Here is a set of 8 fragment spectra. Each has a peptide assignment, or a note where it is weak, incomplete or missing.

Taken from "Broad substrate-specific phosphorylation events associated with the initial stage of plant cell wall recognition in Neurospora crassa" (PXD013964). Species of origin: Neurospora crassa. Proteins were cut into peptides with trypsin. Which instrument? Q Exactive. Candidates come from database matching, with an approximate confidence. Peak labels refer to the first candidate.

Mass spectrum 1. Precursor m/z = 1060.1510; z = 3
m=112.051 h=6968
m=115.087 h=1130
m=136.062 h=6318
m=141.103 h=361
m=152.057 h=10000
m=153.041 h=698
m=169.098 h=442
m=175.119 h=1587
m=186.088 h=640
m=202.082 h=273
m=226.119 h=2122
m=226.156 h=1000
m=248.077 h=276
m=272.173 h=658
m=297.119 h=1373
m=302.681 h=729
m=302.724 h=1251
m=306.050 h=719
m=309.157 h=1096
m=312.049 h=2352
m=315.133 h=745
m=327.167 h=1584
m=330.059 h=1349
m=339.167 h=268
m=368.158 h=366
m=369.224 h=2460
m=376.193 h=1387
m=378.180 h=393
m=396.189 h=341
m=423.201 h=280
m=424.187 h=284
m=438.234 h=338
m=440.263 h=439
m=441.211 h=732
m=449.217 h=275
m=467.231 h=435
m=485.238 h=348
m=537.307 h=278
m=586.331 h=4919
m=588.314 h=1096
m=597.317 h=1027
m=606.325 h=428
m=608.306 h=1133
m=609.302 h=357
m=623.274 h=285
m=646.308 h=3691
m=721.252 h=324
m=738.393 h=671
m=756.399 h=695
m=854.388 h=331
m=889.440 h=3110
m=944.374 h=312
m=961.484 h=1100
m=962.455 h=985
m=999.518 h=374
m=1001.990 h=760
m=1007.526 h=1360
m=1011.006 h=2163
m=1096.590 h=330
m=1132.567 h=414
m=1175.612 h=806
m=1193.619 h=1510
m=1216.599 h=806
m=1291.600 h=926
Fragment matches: 175.119 = y1, 376.193 = y4, 586.331 = y6, 854.388 = y8, 1291.600 = y13, 646.308 = y13(2+), 202.082 = b2, 756.399 = y8-H3PO4, 999.518 = y11-H3PO4, 1096.590 = y12-H3PO4, 1193.619 = y13-H3PO4, 597.317 = y13-H3PO4(2+), 1011.006 = y22-H3PO4(2+), 944.374 = b11-NH3, 309.157 = internal TPQ-H2O, 327.167 = internal TPQ, 339.167 = internal PPSG, 438.234 = internal PPSGV, 441.211 = internal PANGT, 485.238 = internal PQTSA
Best match: SNTNGSSNGAAPANGTPQTSAPPSGVS(ph)TPIGSGR as its M+2 isotope (speculative, 35%); else SNTNGSSNGAAPANGTPQTSAPPSGVST(ph)PIGSGR as its M+2 isotope (speculative, 25%); else SNTNGSSN(deam)GAAPANGTPQTSAPPSGVST(ph)PIGSGR as its M+1 isotope (speculative, 20%); else SNTN(deam)GSSNGAAPANGTPQTSAPPSGVST(ph)PIGSGR as its M+1 isotope (speculative, 5%)

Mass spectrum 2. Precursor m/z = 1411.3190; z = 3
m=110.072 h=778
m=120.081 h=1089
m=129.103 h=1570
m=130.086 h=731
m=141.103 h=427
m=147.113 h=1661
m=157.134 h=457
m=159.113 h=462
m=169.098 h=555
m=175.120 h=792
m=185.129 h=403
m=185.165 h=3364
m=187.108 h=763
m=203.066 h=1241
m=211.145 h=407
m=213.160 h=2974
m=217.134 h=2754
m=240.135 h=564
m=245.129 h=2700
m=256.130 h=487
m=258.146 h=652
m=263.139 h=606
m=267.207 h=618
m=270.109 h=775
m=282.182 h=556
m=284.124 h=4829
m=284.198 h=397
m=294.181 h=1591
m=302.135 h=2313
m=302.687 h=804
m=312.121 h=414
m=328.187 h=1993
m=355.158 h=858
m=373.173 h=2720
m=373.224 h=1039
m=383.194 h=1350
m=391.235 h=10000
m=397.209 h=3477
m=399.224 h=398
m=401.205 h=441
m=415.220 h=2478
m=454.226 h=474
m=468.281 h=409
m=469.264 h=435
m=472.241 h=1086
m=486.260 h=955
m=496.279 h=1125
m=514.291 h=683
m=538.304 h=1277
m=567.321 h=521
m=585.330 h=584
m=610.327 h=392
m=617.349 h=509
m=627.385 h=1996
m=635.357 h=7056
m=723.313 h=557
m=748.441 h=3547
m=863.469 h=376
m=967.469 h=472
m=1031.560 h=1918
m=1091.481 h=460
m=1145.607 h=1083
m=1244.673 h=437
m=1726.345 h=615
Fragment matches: 147.113 = y1, 294.181 = y2, 391.235 = y3, 538.304 = y4, 635.357 = y5, 748.441 = y6, 863.469 = y7, 1031.560 = y9, 1145.607 = y10, 1244.673 = y11, 213.160 = b2, 328.187 = b3, 415.220 = b4, 514.291 = b5, 585.330 = b6, 129.103 = y1-H2O, 130.086 = y1-NH3, 373.224 = y3-H2O, 397.209 = b4-H2O, 496.279 = b5-H2O, 567.321 = b6-H2O, 185.165 = a2, 141.103 = internal AP-CO, 159.113 = internal SV-CO, 169.098 = internal AP, 187.108 = internal SV, 203.066 = internal DS, 211.145 = internal IP, 217.134 = internal PF-CO, 240.135 = internal SVA-H2O, 245.129 = internal PF, 258.146 = internal SVA, 270.109 = internal PGD, 284.124 = internal PAD, 302.135 = internal VDS, 373.173 = internal DSVA, 401.205 = internal VDSV, 110.072 = Imm-H, 120.081 = Imm-F
Best match: IVDSVAPGDS(ph)ASHAGIES(ph)PSHSQLGGIQEVNPADIPFPFK as its M+1 isotope (speculative, 20%); else IVDSVAPGDSAS(ph)HAGIES(ph)PSHSQLGGIQEVNPADIPFPFK as its M+1 isotope (speculative, 15%); else IVDSVAPGDSASHAGIES(ph)PSHS(ph)QLGGIQEVNPADIPFPFK as its M+1 isotope (speculative, 10%); else IVDSVAPGDSASHAGIES(ph)PS(ph)HSQLGGIQEVNPADIPFPFK as its M+1 isotope (speculative, 10%)

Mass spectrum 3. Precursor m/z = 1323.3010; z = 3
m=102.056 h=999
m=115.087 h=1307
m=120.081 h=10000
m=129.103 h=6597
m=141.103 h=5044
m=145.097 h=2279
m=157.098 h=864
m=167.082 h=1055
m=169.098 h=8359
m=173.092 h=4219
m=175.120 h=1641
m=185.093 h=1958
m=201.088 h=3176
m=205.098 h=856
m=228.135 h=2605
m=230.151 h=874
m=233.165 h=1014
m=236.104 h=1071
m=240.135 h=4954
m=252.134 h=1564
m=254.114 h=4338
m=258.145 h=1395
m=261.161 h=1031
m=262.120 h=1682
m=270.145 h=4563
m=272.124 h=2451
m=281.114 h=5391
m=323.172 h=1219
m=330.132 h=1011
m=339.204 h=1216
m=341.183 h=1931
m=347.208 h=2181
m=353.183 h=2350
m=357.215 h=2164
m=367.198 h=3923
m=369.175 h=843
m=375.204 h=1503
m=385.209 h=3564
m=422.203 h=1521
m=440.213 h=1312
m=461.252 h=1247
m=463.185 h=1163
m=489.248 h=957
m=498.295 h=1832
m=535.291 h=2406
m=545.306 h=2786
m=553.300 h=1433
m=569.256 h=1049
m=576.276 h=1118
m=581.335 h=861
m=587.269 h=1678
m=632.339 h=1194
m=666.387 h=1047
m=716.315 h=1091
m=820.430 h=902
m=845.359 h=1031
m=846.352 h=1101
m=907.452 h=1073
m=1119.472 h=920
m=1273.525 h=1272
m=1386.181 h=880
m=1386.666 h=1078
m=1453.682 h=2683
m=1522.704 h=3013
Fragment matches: 175.120 = y1, 545.306 = y5, 632.339 = y6, 367.198 = y7(2+), 907.452 = y9, 1453.682 = y15, 173.092 = b2, 270.145 = b3, 341.183 = b4, 1522.704 = y16-H3PO4, 1386.181 = y27-H3PO4(2+), 252.134 = b3-H2O, 323.172 = b4-H2O, 145.097 = a2, 240.135 = internal APA, 254.114 = internal PSS-H2O, 272.124 = internal PSS, 353.183 = internal PAPS, 385.209 = internal PSSI, 440.213 = internal PAPSS, 463.185 = internal PYSD, 498.295 = internal PSSII, 553.300 = internal PAPSSI, 102.056 = Imm-E
Best match: TAPAPSSIITSAPYSDLTETLTKS(ph)PTSSSSSSTSPATTR as its M+2 isotope (tentative, 55%); else TAPAPSSIITSAPYSDLTETLTKSPTSSSS(ph)SSTSPATTR as its M+2 isotope (speculative, 5%); else TAPAPSSIITSAPYSDLTETLTKSPTSSS(ph)SSSTSPATTR as its M+2 isotope (speculative, 5%); else TAPAPSSIITSAPYSDLTETLTKSPTSS(ph)SSSSTSPATTR as its M+2 isotope (speculative, 5%)

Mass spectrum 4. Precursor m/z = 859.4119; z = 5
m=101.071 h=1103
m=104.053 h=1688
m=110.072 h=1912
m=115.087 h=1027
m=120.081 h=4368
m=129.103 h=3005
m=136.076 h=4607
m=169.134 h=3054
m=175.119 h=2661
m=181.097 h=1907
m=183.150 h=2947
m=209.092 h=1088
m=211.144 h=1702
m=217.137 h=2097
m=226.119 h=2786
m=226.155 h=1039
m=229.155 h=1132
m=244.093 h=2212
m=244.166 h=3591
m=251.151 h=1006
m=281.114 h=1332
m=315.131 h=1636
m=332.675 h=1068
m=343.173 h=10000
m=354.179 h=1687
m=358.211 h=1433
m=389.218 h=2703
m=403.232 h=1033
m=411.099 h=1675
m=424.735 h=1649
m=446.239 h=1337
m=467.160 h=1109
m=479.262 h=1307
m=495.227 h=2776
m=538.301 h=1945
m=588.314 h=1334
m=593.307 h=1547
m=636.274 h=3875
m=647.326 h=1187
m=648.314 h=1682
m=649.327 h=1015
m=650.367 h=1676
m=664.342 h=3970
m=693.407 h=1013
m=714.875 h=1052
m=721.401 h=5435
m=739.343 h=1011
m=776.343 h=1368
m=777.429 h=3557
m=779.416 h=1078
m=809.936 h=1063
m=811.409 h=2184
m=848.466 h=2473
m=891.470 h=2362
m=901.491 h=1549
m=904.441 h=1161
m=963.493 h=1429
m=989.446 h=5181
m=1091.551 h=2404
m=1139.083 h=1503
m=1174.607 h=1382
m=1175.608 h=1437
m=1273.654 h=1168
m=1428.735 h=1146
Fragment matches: 175.119 = y1, 403.232 = y3, 776.343 = y6, 904.441 = y7, 1175.608 = y10, 1428.735 = y13, 714.875 = y13(2+), 1139.083 = y21(2+), 1174.607 = y22(2+), 343.173 = b3, 650.367 = b6, 721.401 = b7, 901.491 = b9-H3PO4, 693.407 = a7, 354.179 = internal QQP, 593.307 = internal PISSHA, 101.071 = Imm-Q, 110.072 = Imm-H
Best match: RADPPIAPT(ph)PQNT(ph)PLNTAPISSHAQQPGVASIKEEDLDR as its M+1 isotope (tentative, 45%); else RADPPIAPT(ph)PQN(deam)T(ph)PLNTAPISSHAQQPGVASIKEEDLDR (speculative, 20%); else RADPPIAPT(ph)PQNT(ph)PLN(deam)TAPISSHAQQPGVASIKEEDLDR (speculative, 15%)

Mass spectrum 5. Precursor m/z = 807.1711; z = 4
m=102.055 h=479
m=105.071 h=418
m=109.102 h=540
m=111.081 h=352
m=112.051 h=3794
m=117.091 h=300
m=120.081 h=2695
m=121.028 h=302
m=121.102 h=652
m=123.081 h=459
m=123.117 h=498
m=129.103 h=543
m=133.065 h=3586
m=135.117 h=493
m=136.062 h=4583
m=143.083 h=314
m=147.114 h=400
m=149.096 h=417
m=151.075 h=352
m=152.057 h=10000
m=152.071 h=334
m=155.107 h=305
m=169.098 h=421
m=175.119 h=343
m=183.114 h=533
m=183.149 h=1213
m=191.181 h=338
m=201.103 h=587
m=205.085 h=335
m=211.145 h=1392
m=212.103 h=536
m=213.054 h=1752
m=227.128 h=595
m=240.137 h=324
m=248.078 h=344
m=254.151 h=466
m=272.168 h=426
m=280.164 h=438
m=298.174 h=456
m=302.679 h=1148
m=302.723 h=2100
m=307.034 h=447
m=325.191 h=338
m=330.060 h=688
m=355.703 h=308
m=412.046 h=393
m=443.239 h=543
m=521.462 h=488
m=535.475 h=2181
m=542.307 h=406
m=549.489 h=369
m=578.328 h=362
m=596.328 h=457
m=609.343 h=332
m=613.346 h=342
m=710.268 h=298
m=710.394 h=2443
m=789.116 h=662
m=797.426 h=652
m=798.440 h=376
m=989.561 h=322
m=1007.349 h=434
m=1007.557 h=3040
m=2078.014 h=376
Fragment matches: 175.119 = y1, 272.168 = y2, 443.239 = y4, 542.307 = y5, 613.346 = y6, 710.394 = y7, 355.703 = y7(2+), 797.426 = y8, 1007.557 = y10, 989.561 = y10-H2O, 254.151 = b3-H3PO4, 578.328 = b6-H3PO4
Best match: VAT(ph)PNISALPLSPGS(ph)PGIVTAIPLSPAVGNPR as its M+2 isotope (speculative, 25%); else VAT(ph)PNISALPLS(ph)PGSPGIVTAIPLSPAVGNPR as its M+2 isotope (speculative, 25%); else VAT(ph)PNISALPLSPGSPGIVT(ph)AIPLSPAVGNPR as its M+2 isotope (speculative, 5%); else VATPNISALPLS(ph)PGS(ph)PGIVTAIPLSPAVGNPR as its M+2 isotope (speculative, 5%)

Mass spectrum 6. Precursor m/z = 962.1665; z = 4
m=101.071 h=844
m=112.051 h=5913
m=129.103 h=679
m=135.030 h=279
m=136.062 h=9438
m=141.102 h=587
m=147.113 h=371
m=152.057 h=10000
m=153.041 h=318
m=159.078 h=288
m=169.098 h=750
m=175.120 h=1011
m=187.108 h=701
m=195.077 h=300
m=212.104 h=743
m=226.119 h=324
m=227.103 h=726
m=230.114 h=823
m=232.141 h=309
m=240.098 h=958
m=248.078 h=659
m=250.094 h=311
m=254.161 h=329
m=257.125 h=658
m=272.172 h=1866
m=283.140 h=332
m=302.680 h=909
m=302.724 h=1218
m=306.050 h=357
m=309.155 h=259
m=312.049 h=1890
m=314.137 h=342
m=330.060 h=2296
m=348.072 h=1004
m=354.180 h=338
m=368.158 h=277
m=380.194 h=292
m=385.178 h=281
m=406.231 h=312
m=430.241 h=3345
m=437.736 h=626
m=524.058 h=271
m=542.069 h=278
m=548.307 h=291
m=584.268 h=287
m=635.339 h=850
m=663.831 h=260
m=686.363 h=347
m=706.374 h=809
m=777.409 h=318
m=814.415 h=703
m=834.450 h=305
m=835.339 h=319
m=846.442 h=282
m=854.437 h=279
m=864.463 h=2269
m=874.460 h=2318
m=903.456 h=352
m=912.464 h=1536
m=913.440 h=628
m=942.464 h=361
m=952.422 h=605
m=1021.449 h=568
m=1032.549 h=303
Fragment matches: 147.113 = y1, 406.231 = y4, 548.307 = y6, 635.339 = y7, 706.374 = y8, 777.409 = y9, 874.460 = y10, 437.736 = y10(2+), 1032.549 = y12, 129.103 = y1-H2O, 101.071 = Imm-Q
Best match: SDVEM(ox)ADASAAQT(ph)PAPESAAQTQQTDDASPAASAAATSK as its M+1 isotope (speculative, 25%); else SDVEM(ox)ADASAAQTPAPESAAQTQQTDDAS(ph)PAASAAATSK as its M+1 isotope (speculative, 15%); else SDVEM(ox)ADAS(ph)AAQTPAPESAAQTQQTDDASPAASAAATSK as its M+1 isotope (speculative, 10%)

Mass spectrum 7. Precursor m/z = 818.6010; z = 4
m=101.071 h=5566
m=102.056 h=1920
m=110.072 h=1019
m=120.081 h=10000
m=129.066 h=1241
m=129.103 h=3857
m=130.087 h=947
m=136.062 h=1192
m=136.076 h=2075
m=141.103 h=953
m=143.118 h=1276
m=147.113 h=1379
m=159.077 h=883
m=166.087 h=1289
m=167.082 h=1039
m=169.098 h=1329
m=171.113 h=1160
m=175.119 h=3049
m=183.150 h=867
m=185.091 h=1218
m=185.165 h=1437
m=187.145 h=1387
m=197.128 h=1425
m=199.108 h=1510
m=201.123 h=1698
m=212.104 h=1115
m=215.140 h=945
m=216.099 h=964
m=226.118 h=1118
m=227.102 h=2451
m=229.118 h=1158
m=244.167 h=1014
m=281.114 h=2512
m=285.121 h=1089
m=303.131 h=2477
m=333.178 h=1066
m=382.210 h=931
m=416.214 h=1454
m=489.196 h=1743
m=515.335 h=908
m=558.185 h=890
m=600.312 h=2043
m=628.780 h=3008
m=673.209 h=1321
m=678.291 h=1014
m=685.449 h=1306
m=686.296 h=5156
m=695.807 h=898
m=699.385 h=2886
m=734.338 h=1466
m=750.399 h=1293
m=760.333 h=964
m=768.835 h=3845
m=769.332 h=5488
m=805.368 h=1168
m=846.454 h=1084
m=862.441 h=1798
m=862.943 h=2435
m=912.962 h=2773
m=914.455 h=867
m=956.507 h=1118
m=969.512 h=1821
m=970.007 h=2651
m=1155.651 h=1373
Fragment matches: none
Best match: none found

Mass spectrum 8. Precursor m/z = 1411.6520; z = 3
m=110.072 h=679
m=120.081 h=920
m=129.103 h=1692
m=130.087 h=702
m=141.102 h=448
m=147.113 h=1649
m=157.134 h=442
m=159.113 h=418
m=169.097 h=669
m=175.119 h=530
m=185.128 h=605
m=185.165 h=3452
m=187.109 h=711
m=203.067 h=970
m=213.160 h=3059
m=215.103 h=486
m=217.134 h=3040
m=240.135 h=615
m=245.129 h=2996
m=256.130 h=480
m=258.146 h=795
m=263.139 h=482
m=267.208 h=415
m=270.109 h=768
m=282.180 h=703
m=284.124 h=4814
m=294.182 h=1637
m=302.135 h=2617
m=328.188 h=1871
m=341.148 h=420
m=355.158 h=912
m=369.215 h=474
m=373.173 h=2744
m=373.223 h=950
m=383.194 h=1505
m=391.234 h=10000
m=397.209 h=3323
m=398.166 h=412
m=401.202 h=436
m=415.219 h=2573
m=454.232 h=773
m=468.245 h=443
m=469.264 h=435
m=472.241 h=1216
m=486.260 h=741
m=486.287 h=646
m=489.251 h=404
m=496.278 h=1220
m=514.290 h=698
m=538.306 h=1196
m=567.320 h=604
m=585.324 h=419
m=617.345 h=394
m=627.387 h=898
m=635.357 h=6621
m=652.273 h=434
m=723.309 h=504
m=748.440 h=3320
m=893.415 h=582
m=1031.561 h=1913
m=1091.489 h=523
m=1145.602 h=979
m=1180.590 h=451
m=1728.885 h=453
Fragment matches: 147.113 = y1, 294.182 = y2, 391.234 = y3, 538.306 = y4, 635.357 = y5, 748.440 = y6, 1031.561 = y9, 1145.602 = y10, 1728.885 = y16, 213.160 = b2, 328.188 = b3, 415.219 = b4, 514.290 = b5, 585.324 = b6, 129.103 = y1-H2O, 130.087 = y1-NH3, 373.223 = y3-H2O, 397.209 = b4-H2O, 496.278 = b5-H2O, 567.320 = b6-H2O, 185.165 = a2, 141.102 = internal AP-CO, 159.113 = internal SV-CO, 169.097 = internal AP, 187.109 = internal SV, 203.067 = internal DS, 215.103 = internal VD, 217.134 = internal PF-CO, 240.135 = internal SVA-H2O, 245.129 = internal PF, 258.146 = internal SVA, 270.109 = internal PGD, 284.124 = internal PAD, 302.135 = internal VDS, 341.148 = internal APGD, 373.173 = internal DSVA, 398.166 = internal NPAD, 401.202 = internal VDSV, 489.251 = internal PFPF, 110.072 = Imm-H, 120.081 = Imm-F
Best match: IVDSVAPGDSASHAGIES(ph)PSHS(ph)QLGGIQEVNPADIPFPFK as its M+2 isotope (speculative, 15%); else IVDSVAPGDSASHAGIES(ph)PS(ph)HSQLGGIQEVNPADIPFPFK as its M+2 isotope (speculative, 15%); else IVDSVAPGDS(ph)ASHAGIES(ph)PSHSQLGGIQEVNPADIPFPFK as its M+2 isotope (speculative, 15%); else IVDSVAPGDSAS(ph)HAGIES(ph)PSHSQLGGIQEVNPADIPFPFK as its M+2 isotope (speculative, 10%)